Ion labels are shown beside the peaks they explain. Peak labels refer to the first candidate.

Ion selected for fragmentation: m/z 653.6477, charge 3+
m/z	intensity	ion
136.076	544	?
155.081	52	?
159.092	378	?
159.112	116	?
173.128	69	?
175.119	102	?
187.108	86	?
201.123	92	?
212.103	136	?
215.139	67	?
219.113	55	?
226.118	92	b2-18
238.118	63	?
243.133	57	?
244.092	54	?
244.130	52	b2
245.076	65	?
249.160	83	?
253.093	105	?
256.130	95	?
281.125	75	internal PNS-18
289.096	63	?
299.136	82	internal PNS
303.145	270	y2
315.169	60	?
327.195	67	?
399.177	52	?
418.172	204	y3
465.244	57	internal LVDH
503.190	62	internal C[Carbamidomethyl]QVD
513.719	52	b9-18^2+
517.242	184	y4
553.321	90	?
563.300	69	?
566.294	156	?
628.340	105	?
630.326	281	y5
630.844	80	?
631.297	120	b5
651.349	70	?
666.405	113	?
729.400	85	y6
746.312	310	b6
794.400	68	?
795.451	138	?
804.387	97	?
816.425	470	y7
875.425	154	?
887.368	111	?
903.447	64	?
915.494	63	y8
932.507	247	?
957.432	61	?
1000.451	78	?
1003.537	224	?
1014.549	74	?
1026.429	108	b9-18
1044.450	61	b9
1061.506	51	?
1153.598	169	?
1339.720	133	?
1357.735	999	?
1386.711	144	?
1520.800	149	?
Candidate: DKC[Carbamidomethyl]QVDPNSVSVLVDHF
Estimated confidence: 0.99
Calculated mass: 1957.9204 Da; Error: +0.5 ppm; Share of listed intensity explained: 30%; Protein match: Tight junction protein ZO-1 (NEMVEDRAFT_v1g242549, A7S398); Protein positions: 932-948; Protein's organism: Nematostella vectensis; Precursor neutral mass: 1957.921 Da; Specificity: one end was not made by the enzyme; Residues whose order the peaks leave open: D1-K2, C3-V5, P7-S9, H16-F17

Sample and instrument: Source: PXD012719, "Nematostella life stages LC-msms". organism=Nematostella vectensis. The enzyme used for digestion was trypsin. The spectra were recorded on Q Exactive. Multiply charged fragments may be listed at their singly charged m/z, since the data were charge-deconvoluted.